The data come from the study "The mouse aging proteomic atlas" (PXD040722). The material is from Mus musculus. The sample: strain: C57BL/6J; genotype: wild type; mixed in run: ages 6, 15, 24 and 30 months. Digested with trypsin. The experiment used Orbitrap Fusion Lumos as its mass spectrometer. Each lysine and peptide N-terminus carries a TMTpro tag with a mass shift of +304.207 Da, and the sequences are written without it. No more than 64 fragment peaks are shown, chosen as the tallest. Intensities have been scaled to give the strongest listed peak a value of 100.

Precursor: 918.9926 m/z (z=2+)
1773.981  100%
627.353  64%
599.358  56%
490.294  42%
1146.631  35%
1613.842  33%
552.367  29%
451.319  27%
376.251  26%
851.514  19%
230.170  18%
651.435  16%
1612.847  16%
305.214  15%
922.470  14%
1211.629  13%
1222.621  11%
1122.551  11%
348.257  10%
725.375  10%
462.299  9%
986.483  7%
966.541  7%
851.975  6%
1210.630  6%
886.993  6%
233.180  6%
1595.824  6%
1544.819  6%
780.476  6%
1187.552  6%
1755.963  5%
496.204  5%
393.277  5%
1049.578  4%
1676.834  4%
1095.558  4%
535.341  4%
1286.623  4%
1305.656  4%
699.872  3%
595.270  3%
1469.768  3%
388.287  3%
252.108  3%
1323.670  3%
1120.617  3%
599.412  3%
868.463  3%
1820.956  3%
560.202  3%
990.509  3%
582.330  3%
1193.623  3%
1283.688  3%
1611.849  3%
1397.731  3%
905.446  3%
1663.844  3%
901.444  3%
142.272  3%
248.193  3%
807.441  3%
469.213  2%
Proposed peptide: ANHPM(+15.99)DAEVTK
Confidence in the match: 0.99
Modifications: oxidation on M5; Formula: C66[13C]14H131N17[15N]4O25S; Share of listed intensity explained: 57%; From protein: AP-2 complex subunit alpha-1 (Ap2a1, P17426); Residues: 895-905
Fragment matches: 252.108 [int NH], 305.214 [whole tag], 348.257 [a1], 376.251 [b1], 451.319 [y1], 462.299 [a2], 490.294 [b2], 535.341 [y2-NH3], 552.367 [y2], 560.202 [int PM(+15.99)DAE], 599.358 [a3], 627.353 [b3], 651.435 [y3], 780.476 [y4], 807.441 [b5-CH4SO], 851.514 [y5], 886.993 [p-CH4SO^2], 922.470 [b6-CH4SO], 966.541 [y6], 1049.578 [y7-CH4SO], 1095.558 [y7-H2O], 1122.551 [b8-CH4SO], 1146.631 [y8-CH4SO], 1210.630 [y8], 1283.688 [y9-CH4SO], 1397.731 [y10-CH4SO]